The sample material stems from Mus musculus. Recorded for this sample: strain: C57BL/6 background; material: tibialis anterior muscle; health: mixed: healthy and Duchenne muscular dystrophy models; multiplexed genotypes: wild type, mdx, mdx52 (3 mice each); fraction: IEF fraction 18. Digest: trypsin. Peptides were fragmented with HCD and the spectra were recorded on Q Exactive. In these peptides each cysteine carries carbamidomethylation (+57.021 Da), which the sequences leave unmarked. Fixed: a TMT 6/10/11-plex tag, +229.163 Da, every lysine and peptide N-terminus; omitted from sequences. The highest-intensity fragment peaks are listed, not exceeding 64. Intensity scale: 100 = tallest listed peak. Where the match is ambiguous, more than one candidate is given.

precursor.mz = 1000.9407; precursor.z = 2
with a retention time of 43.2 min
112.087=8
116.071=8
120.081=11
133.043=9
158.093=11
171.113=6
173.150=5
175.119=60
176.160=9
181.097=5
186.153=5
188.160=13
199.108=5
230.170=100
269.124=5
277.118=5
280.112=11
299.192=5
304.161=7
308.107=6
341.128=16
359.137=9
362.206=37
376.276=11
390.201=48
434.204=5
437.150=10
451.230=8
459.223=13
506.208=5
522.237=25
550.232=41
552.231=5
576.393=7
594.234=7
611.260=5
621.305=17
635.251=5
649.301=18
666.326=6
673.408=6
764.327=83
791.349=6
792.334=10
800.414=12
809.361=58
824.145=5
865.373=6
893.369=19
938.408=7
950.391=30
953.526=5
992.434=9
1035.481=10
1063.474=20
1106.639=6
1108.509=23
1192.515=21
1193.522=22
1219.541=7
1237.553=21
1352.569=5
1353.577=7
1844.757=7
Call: CCVDEGLEPTCFER, probability 0.99
Mods: only the fixed ones | Molecular formula: C79[13C]4H130N21[15N]O29S3 | Precursor mass error: +1.4 ppm | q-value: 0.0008 | Protein: Dimethylaniline monooxygenase [N-oxide-forming] 2 (Fmo2, Q8K2I3) | Residues: 20-33 | Organism: Mus musculus | Neutral mass: 1999.867 Da | Residues the ladder does not order: P9-T10
Annotated peaks: 230.170 = whole tag; 764.327 = b4; 175.119 = y1; 809.361 = y6; 390.201 = b1; 550.232 = b2; 362.206 = a1; 950.391 = b6; 522.237 = a2; 1108.509 = y9; 1193.522 = b8 isotope; 1192.515 = b8; 1237.553 = y10; 1063.474 = b7; 893.369 = b5; 649.301 = b3; 621.305 = a3; 341.128 = int. PTC-H2O; 280.112 = int. CF-CO; 158.093 = y1-NH3; 120.081 = Imm-F; 792.334 = y6-NH3; 1035.481 = a7; 437.150 = int. CFE; 133.043 = Imm-C(cam); 359.137 = int. PTC; 992.434 = precursor-NH3^2; 112.087 = Imm-R-NH3; 451.230 = y3; 1219.541 = y10-H2O; 938.408 = y7; 1353.577 = y11 isotope; 304.161 = y2; 594.234 = y4-NH3; 865.373 = a5; 308.107 = int. CF; 171.113 = int. GL; 791.349 = y6-H2O; 277.118 = int. FE; 199.108 = int. PT; 181.097 = int. PT-H2O; 611.260 = y4; 635.251 = int. PTCFE; 434.204 = y3-NH3; 506.208 = int. PTCF; 1352.569 = y11